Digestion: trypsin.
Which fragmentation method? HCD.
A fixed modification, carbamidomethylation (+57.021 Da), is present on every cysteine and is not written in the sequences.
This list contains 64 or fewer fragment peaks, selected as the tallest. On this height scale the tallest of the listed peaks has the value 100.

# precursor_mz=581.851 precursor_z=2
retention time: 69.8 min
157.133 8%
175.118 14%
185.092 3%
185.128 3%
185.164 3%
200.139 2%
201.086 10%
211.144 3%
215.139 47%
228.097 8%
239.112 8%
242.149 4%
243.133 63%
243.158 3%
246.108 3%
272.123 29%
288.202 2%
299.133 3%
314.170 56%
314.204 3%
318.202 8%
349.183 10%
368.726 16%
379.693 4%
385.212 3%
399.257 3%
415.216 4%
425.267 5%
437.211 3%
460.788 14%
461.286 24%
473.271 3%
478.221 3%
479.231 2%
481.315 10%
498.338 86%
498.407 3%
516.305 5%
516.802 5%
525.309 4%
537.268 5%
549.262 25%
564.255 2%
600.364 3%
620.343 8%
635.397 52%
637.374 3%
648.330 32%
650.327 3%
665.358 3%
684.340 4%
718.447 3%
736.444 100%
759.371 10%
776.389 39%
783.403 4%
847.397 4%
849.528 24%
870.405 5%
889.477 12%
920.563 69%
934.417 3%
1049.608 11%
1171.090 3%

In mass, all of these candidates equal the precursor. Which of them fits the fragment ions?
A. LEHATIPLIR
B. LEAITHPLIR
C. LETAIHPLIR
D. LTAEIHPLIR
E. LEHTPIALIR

B, sequence LEAITHPLIR. Matching the b and y ions to the spectrum gives 9 for A, 16 for B, 12 for C, 10 for D and 7 for E.

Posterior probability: 0.99
Peaks accounted for: 157.133 is internal-AI-28, 175.118 is y1, 185.128 is internal-AI, 201.086 is internal-EA, 211.144 is internal-PL, 215.139 is a2, 239.112 is internal-TH, 243.133 is b2, 288.202 is y2, 314.170 is b3, 318.202 is y5^2, 368.726 is y6^2, 415.216 is internal-EAIT, 425.267 is y7^2, 460.788 is y8^2, 461.286 is internal-HPLI, 481.315 is y4-17, 498.338 is y4, 516.305 is y9-18^2, 516.802 is y9-18^2 iso1, 525.309 is y9^2, 635.397 is y5, 665.358 is b6, 736.444 is y6, 849.528 is y7, 920.563 is y8, 1049.608 is y9
Looks chimeric with: GDVIQVAESSR, charge 2, m/z 580.80; its peaks: 272.123 is b3, 349.183 is y3, 478.221 is y4, 549.262 is y5, 648.330 is y6, 776.389 is y7